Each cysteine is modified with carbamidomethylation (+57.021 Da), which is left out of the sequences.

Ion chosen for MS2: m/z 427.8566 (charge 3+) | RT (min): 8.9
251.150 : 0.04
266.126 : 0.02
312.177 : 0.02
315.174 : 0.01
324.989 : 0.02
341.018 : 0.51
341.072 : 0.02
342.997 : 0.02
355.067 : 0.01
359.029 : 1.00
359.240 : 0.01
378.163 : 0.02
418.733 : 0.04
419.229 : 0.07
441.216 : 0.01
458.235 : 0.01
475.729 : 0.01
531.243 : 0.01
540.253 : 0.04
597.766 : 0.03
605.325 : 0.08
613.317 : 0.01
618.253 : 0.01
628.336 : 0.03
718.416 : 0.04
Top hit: SDEDRTHEHR, 0.90
Chemical formula: C49H76N20O21 | Explained intensity: 6% | Cleavages seen: 5 of 9 | Protein: Pyruvate carboxylase (pyc, Q1D5L2) | Location: 37-46 | Organism: Myxococcus xanthus | Measured neutral mass: 1280.548 Da
Fragment matches: y2 at 312.18, y3 at 441.22, y7 2+ at 475.73, y8 2+ at 540.25, y9 2+ at 597.77, y8-H2O 2+ at 531.24

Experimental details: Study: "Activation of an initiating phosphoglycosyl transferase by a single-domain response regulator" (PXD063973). The sample was sourced from Myxococcus xanthus DK 1622. Experimental condition: strain: DK1622 background; material: cells. Proteolysis: trypsin. The instrument was Orbitrap Exploris 480, and the fragmentation method was HCD.